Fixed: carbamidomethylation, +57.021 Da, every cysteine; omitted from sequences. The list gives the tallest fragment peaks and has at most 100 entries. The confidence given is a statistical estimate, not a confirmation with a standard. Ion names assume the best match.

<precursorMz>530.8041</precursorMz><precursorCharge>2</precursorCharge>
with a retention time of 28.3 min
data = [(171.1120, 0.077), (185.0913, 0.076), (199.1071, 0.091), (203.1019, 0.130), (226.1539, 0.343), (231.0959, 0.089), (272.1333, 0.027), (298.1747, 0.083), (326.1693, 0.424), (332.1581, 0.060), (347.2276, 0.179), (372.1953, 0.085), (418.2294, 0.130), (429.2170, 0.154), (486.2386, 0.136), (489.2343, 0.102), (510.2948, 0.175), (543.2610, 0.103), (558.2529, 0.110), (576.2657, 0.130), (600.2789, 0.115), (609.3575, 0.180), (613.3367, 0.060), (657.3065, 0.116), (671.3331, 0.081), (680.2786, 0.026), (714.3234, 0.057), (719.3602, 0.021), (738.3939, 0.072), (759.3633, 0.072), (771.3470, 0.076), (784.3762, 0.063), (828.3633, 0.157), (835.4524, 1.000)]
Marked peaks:
347.2276: y3
510.2948: y4
609.3575: y5
738.3939: y6
835.4524: y7
418.2294: y7^2
226.1539: b2
784.3762: b7-17
326.1693: int PEV
489.2343: int PEVY
576.2657: int PEVYS
Candidate: PKPEVYSIK, probability 0.99
Calculated mass: 1059.5964 Da
Explained intensity: 58%
Cleavages seen: 5 of 8
Species: Salmo salar
Measured neutral mass: 1059.594 Da
Order not shown by the fragments: P1-K2, S7-K9

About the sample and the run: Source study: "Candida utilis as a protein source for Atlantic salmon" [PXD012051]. The sample was prepared from Salmo salar. Experimental condition: material: blood plasma. The protease here was trypsin. Data acquired on Q Exactive.